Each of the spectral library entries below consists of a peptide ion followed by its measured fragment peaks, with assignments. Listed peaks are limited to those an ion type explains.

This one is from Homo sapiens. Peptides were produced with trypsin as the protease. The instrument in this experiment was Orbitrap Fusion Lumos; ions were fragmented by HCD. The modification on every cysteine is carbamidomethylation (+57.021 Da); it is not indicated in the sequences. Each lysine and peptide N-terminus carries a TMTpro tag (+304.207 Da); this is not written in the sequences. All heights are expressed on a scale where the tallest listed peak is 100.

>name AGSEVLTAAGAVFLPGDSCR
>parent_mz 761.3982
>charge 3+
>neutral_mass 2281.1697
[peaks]
691.282[100] <y6>
951.434[83] <y8>
748.416[79] <b5>
649.348[64] <b4>
1178.560[47] <y11>
1050.502[36] <y9>
861.500[36] <b6>
804.366[34] <y7>
422.181[34] <y3>
1249.598[19] <y12>
1121.539[15] <y10>
674.256[12] <y6-NH3>
962.547[11] <b7>
944.537[9] <b7-H2O>
346.145[7] <y6^2+>
1320.635[6] <y13>
175.119[6] <y1>
1421.681[6] <y14>
1033.583[6] <b8>
1104.622[5] <b9>
594.230[5] <y5>
200.103[5] <internal AAG>
301.150[4] <internal TAAG>
120.081[4] <Imm-F>
1015.575[4] <b8-H2O>
1232.681[4] <b11>
537.208[4] <y4>
173.092[4] <internal TA>
730.405[4] <b5-H2O>
787.342[4] <y7-NH3>
520.306[4] <b3>
376.252[4] <b1>
1161.643[3] <b10>
//
Estimated confidence: near certain, 99%

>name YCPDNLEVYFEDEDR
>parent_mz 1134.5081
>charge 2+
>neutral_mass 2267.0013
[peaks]
175.119[100] <y1>
1429.631[93] <y11 M+1>
468.278[72] <b1>
419.188[68] <y3>
1428.624[64] <y11>
628.308[63] <b2>
1640.705[33] <y13>
840.390[31] <b4>
534.215[29] <y4>
973.390[28] <y7>
136.076[26] <Imm-Y>
440.284[24] <a1>
1196.564[23] <b7>
1295.620[23] <b8>
1073.460[22] <y8 M+1>
810.326[20] <y6>
1072.460[18] <y8>
305.214[18] <cleaved tag>
290.145[16] <y2>
1411.612[16] <y11-NH3>
600.314[16] <a2>
158.092[15] <y1-NH3>
//
Estimated confidence: near certain, 99%

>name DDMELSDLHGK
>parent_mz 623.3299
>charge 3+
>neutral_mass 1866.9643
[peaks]
508.342[100] <y2>
1110.494[82] <b7>
323.204[56] <y3^2+>
795.351[56] <b4>
645.400[38] <y3>
110.071[37] <Imm-H>
1223.578[22] <b8>
535.268[19] <b2>
666.309[17] <b3>
451.320[15] <y1>
908.435[13] <b5>
379.746[10] <y4^2+>
960.542[8] <y6>
758.485[7] <y4>
617.326[7] <parent-H2O^3+>
251.150[6] <internal LH>
995.467[6] <b6>
420.241[6] <b1>
1195.582[5] <a8>
1092.483[5] <b7-H2O>
392.247[5] <a1>
305.214[4] <cleaved tag>
680.823[4] <b9^2+>
1073.625[4] <y7>
767.357[4] <a4>
437.260[3] <y5^2+>
480.775[3] <y6^2+>
873.510[3] <y5>
223.155[3] <internal LH-CO>
537.318[3] <y7^2+>
//
Estimated confidence: near certain, 99%